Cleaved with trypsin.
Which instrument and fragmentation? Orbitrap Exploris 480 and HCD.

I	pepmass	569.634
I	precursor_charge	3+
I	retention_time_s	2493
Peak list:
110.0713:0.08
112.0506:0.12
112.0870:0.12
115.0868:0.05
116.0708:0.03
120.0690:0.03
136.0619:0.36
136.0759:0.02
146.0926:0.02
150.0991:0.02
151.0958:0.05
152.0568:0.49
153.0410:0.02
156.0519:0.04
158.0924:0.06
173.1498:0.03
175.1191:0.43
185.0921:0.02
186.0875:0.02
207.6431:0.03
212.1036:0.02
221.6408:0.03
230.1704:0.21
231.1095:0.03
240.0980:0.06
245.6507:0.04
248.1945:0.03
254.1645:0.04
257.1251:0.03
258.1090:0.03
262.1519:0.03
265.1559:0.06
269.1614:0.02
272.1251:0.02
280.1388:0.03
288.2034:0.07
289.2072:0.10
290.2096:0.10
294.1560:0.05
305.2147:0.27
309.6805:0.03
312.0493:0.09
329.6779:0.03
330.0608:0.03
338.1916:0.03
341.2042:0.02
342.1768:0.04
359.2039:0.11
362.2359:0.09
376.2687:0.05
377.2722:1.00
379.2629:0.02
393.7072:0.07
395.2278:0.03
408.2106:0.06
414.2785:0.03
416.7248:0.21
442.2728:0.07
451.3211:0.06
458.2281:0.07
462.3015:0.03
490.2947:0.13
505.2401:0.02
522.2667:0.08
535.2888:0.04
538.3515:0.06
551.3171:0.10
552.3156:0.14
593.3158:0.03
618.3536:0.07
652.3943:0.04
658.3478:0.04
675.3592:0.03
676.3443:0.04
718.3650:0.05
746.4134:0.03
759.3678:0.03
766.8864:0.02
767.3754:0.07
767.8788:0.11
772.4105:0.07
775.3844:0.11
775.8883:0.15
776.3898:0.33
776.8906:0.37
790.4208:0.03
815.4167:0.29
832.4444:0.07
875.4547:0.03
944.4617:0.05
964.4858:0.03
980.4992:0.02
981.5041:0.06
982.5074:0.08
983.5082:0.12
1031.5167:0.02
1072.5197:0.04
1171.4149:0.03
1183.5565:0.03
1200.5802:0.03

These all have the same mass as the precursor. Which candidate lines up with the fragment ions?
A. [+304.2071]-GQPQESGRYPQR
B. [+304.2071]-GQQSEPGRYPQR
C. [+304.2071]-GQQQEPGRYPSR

Answer: C

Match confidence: 0.99
Peak assignments: 112.0870 = Imm-R-NH3 | 136.0759 = Imm-Y | 158.0924 = y1-NH3 | 175.1191 = y1 | 262.1519 = y2 | 305.2147 = cleaved tag | 342.1768 = y3-NH3 | 359.2039 = y3 | 362.2359 = b1 | 408.2106 = y7-NH3 2+ | 416.7248 = y7 2+ | 462.3015 = a2 | 490.2947 = b2 | 505.2401 = y4-NH3 | 522.2667 = y4 | 593.3158 = b8 2+ | 618.3536 = b3 | 718.3650 = y6-NH3 | 746.4134 = b4 | 766.8864 = b11 2+ | 815.4167 = y7-NH3 | 832.4444 = y7 | 875.4547 = b5 | 944.4617 = y8-NH3 | 1072.5197 = y9-NH3 | 1200.5802 = y10-NH3